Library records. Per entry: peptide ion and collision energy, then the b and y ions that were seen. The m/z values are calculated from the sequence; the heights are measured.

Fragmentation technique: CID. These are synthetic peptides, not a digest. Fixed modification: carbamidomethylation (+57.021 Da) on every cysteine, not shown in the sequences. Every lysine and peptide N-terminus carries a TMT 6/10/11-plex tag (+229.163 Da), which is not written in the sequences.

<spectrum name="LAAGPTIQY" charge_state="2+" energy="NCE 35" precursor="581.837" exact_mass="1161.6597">
<moz>182.081 310.140 343.254 414.291 423.224 485.328 542.350 621.324 678.346 740.450 749.383 820.420 853.534 981.593</moz>
<ab>4.2 37.5 2.8 11.1 4.2 9.7 5.6 2.8 8.3 16.7 9.7 2.8 100.0 6.9</ab>
<ion>"y1" "y2" "b1" "b2" "y3" "b3" "b4" "y5" "y6" "b6" "y7" "y8" "b7" "b8"</ion>
</spectrum>

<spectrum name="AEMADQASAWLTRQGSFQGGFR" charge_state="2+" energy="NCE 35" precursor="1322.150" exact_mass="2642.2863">
<moz>430.250 436.230 561.290 632.328 711.357 747.354 798.389 855.411 875.413 884.948 923.459 946.450 948.977 966.975 983.469 1006.490 1033.482 1040.510 1042.009 1104.519 1107.529 1133.050 1139.570 1161.560 1172.050 1235.095 1240.618 1290.599 1353.702 1403.683 1504.730 1539.781 1610.819 1660.831 1697.851 1768.888 1788.890 1845.911 1896.946</moz>
<ab>5.0 1.0 4.0 4.0 2.0 42.0 1.0 6.0 7.0 1.0 1.0 7.0 100.0 5.0 7.0 4.0 5.0 2.0 2.0 9.0 23.0 1.0 2.0 3.0 3.0 9.0 2.0 12.0 1.0 4.0 2.0 2.0 1.0 4.0 1.0 1.0 1.0 1.0 17.0</ab>
<ion>"b2" "y4" "b3" "b4" "y6" "b5" "y7" "y8" "b6" "y16++" "b15++" "b7" "y17++" "b16++" "y9" "y18++" "b8" "b17++" "y19++" "b9" "y20++" "b19++" "y10" "b20++" "y21++" "b21++" "y11" "b10" "y12" "b11" "b12" "y13" "y14" "b13" "y15" "y16" "b14" "b15" "y17"</ion>
</spectrum>

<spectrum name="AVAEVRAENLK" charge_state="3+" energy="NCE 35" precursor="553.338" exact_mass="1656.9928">
<moz>301.207 376.276 400.276 428.266 463.785 471.313 489.360 528.306 529.830 585.327 600.355 603.403 629.869 641.869 679.404 699.424 732.445 803.482</moz>
<ab>7.1 12.5 7.1 10.7 1.8 10.7 7.1 17.9 100.0 5.4 78.6 14.3 7.1 3.6 12.5 3.6 3.6 7.1</ab>
<ion>"b1" "y1" "b2" "b6++" "b7++" "b3" "y2" "b8++" "y7++" "b9++" "b4" "y3" "y9++" "b10++" "y10++" "b5" "y4" "y5"</ion>
</spectrum>

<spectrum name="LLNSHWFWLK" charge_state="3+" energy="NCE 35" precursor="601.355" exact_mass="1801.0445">
<moz>343.254 376.276 397.740 456.338 489.360 490.779 504.797 564.314 570.381 573.327 616.843 657.413 673.864 675.439 713.895 794.472 822.508 980.552 1008.587</moz>
<ab>3.0 46.0 48.0 2.0 54.0 78.0 6.0 100.0 8.0 7.0 1.0 62.0 1.0 77.0 31.0 36.0 64.0 2.0 11.0</ab>
<ion>"b1" "y1" "b5++" "b2" "y2" "b6++" "y5++" "b7++" "b3" "y6++" "y7++" "b4" "y8++" "y3" "b9++" "b5" "y4" "b6" "y5"</ion>
</spectrum>